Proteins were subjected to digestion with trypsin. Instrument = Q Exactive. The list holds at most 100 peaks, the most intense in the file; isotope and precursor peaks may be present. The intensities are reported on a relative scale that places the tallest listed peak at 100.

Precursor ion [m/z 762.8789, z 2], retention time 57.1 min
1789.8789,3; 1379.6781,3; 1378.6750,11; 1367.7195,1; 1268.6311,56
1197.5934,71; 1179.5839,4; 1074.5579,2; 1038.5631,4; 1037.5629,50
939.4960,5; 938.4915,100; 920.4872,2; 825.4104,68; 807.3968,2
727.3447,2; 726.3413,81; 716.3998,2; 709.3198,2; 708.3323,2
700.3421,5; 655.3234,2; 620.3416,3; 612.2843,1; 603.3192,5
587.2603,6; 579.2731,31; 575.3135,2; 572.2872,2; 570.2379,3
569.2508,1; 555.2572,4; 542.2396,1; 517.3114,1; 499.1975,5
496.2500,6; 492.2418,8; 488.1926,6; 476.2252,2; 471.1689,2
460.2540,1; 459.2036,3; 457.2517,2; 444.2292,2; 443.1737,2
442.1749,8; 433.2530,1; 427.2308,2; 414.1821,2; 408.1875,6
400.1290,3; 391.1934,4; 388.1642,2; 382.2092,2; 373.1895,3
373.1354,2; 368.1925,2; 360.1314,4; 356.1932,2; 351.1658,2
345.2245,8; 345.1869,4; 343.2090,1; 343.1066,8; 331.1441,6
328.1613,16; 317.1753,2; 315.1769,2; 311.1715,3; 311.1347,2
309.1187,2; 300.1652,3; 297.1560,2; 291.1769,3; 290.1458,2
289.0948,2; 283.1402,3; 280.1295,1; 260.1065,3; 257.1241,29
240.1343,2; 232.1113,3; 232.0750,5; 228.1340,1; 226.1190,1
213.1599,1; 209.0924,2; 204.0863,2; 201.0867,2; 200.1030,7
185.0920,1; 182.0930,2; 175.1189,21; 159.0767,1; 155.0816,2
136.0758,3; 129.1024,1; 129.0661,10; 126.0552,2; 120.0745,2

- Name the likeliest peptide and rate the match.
  GAQAC[Carbamidomethyl]VLVFSTTDR
Est. probability: 99%

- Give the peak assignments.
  {"129.0661": "b2", "175.1189": "y1", "200.1030": "internal AQ", "213.1599": "internal VL", "232.0750": "internal AC[Carbamidomethyl]", "232.1113": "internal C[Carbamidomethyl]V-CO", "257.1241": "b3", "260.1065": "internal C[Carbamidomethyl]V", "290.1458": "y2", "300.1652": "a4", "311.1347": "b4-NH3", "328.1613": "b4", "331.1441": "internal AC[Carbamidomethyl]V", "360.1314": "internal QAC[Carbamidomethyl]", "373.1895": "internal C[Carbamidomethyl]VL", "391.1934": "y3", "444.2292": "internal AC[Carbamidomethyl]VL", "459.2036": "internal QAC[Carbamidomethyl]V", "471.1689": "b5-NH3", "488.1926": "b5", "492.2418": "y4", "569.2508": "b6-H2O", "570.2379": "b6-NH3", "579.2731": "y5", "587.2603": "b6", "700.3421": "b7", "708.3323": "y6-H2O", "709.3198": "y6-NH3", "726.3413": "y6", "727.3447": "y6 13C", "807.3968": "y7-H2O", "825.4104": "y7", "920.4872": "y8-H2O", "938.4915": "y8", "939.4960": "y8 13C", "1037.5629": "y9", "1038.5631": "y9 13C", "1179.5839": "y10-H2O", "1197.5934": "y10", "1268.6311": "y11", "1378.6750": "y12-H2O", "1379.6781": "y12-H2O 13C"}

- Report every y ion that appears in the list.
  y1, y2, y3, y4, y5, y6, y7, y8, y9, y10 and y11.

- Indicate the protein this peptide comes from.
  Ras-related protein Rab-23 (RAB23, Q9ULC3, Homo sapiens), residues 81 to 94; the same sequence is also encoded elsewhere (other genes: 1).